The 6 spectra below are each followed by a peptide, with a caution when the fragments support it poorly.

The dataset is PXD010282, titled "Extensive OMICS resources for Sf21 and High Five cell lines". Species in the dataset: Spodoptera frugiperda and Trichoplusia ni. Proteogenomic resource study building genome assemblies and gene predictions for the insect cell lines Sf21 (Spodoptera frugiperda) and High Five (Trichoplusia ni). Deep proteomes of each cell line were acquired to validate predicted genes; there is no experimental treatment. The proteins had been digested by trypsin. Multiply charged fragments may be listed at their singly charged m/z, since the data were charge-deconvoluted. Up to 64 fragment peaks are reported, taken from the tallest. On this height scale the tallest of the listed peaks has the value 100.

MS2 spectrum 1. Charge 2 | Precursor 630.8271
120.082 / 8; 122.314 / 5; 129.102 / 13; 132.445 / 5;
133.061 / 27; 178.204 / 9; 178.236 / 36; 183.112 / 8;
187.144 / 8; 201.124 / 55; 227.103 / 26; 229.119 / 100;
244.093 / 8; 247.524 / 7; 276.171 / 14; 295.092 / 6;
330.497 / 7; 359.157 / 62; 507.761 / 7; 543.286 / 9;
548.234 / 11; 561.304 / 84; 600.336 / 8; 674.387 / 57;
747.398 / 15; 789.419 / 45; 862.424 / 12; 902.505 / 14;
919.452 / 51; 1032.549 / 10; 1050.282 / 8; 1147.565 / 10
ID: IDLGDFKLPEN (confident)
Formula: C57H89N13O19
Calculated monoisotopic mass: 1259.6398 Da
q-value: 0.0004
Protein match: Large ribosomal subunit protein eL6 (LOC113503104, A0A7E5WJ27)
Cleavage: one end was not made by the enzyme
Matched peaks:
Imm-F: 120.082
y1: 133.061
a2: 201.124
int(PE): 227.103
b2: 229.119
y2-H2O: 244.093
int(FK): 276.171
y3: 359.157
y5: 600.336
y6: 747.398
b7: 789.419
y7: 862.424
b8: 902.505
y8: 919.452
y10: 1147.565

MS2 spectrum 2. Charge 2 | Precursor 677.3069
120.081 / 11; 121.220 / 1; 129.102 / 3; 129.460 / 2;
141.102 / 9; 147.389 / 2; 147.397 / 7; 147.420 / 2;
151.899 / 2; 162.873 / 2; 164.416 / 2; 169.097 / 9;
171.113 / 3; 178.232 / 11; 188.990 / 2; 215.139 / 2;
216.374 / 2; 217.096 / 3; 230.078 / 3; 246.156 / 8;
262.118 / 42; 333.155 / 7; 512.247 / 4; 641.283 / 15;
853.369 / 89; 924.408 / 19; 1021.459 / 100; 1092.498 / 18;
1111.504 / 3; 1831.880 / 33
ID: not identified

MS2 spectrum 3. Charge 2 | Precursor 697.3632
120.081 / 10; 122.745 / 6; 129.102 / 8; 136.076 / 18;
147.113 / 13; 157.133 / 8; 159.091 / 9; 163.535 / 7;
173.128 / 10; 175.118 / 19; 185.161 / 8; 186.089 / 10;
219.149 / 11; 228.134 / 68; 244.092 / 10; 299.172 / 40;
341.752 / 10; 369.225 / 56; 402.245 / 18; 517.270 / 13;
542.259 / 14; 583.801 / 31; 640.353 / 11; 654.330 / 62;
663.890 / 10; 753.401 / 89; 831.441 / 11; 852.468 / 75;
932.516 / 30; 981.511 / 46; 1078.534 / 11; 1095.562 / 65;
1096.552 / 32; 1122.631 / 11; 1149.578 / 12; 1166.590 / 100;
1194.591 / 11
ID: [Carbamyl]-AIANEVVHDNIR (fairly confident)
Formula: C58H96N20O20
Calculated monoisotopic mass: 1392.7110 Da
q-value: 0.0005
Protein match: Dehydrogenase/reductase SDR family member 4 (LOC113495821, A0A7E5VQH0)
Matched peaks:
y1: 175.118
int(AN): 186.089
b2: 228.134
int(NE): 244.092
b3: 299.172
y3: 402.245
y4: 517.270
b5: 542.259
y10 2+: 583.801
y5: 654.330
y6: 753.401
y7: 852.468
y8: 981.511
y9-NH3: 1078.534
y9: 1095.562
y10-NH3: 1149.578
y10: 1166.590

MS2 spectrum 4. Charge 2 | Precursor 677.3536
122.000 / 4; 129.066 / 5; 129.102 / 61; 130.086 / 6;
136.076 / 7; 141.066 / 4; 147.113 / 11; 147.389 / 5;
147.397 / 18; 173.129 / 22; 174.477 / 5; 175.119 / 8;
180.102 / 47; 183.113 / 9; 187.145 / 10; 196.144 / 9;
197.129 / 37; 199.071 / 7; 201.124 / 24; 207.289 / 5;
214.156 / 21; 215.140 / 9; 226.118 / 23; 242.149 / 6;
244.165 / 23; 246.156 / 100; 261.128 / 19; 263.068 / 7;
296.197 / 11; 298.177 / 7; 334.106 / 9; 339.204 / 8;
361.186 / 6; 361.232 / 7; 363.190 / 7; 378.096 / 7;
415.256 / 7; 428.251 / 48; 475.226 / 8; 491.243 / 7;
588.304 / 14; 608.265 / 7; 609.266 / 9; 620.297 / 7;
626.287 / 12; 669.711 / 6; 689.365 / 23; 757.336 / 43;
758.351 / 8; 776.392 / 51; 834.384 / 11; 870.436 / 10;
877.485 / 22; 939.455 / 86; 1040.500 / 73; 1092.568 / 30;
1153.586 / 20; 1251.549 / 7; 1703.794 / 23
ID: VTLTYSTINN[Deamidated]AR (confident)
Formula: C58H96N16O21
Calculated monoisotopic mass: 1352.6936 Da
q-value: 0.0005
Protein match: 6-phosphogluconolactonase (LOC113503107, A0A7E5WIW6)
Matched peaks:
Imm-Y: 136.076
a2: 173.129
y1: 175.119
b2-H2O: 183.113
int(TL-CO): 187.145
int(TL-H2O): 197.129
b2: 201.124
int(TL): 215.140
y2: 246.156
b3-H2O: 296.197
y3: 361.186
b4: 415.256
y4: 475.226
y6: 689.365
y7: 776.392
y8: 939.455
y9: 1040.500
y10: 1153.586

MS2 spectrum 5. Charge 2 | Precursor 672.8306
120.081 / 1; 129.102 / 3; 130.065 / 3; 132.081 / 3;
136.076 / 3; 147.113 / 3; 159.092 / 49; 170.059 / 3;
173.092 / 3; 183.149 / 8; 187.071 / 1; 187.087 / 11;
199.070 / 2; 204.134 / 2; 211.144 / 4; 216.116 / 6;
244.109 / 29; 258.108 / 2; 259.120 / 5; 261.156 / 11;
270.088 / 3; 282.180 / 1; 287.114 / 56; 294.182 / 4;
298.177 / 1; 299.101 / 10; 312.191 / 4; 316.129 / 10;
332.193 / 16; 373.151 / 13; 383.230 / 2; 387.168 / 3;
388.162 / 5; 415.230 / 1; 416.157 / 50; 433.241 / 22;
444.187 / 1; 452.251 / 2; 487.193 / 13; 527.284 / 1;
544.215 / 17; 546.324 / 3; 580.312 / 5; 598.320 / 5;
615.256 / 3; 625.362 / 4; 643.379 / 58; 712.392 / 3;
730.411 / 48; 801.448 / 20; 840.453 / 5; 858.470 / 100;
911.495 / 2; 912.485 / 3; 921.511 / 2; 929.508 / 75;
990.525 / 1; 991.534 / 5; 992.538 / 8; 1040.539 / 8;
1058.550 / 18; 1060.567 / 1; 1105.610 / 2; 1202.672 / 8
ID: [Carbamyl]-GWEAGASPLTAGGK (fairly confident)
Formula: C58H89N17O20
Calculated monoisotopic mass: 1343.6470 Da
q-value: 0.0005
Protein match: Elongation factor 1-beta' (LOC113507643, A0A7E5WZM8)
Matched peaks:
y1-H2O: 129.102
y1: 147.113
Imm-W: 159.092
int(TA): 173.092
int(PL-CO): 183.149
y2: 204.134
int(PL): 211.144
int(EAG): 258.108
a2: 259.120
y3: 261.156
b2: 287.114
int(PLT-H2O): 294.182
int(SPL): 298.177
int(PLT): 312.191
int(WE): 316.129
y4: 332.193
int(PLTA): 383.230
int(WEA): 387.168
a3: 388.162
y5-H2O: 415.230
b3: 416.157
y5: 433.241
int(WEAG): 444.187
b4: 487.193
b5: 544.215
y6: 546.324
b6: 615.256
y7-H2O: 625.362
y7: 643.379
y8: 730.411
y9: 801.448
y10-H2O: 840.453
y10: 858.470
y11-H2O: 911.495
y11-NH3: 912.485
y11: 929.508
y12-H2O: 1040.539
y12: 1058.550

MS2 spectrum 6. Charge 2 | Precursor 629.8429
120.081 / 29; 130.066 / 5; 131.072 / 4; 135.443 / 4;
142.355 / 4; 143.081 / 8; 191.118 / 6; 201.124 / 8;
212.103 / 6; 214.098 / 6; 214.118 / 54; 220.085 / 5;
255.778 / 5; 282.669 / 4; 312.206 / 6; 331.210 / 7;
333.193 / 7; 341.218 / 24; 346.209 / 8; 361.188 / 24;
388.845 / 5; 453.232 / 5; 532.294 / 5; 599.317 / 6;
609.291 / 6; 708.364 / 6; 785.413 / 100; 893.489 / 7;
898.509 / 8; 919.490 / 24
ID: [Carbamyl]-VAFIPNIDGAAK (tentative)
Matched peaks:
Imm-F: 120.081
b1: 143.081
y2-NH3: 201.124
int(PN): 212.103
b2: 214.118
a3: 333.193
y4: 346.209
b3: 361.188
y8: 785.413
y9: 898.509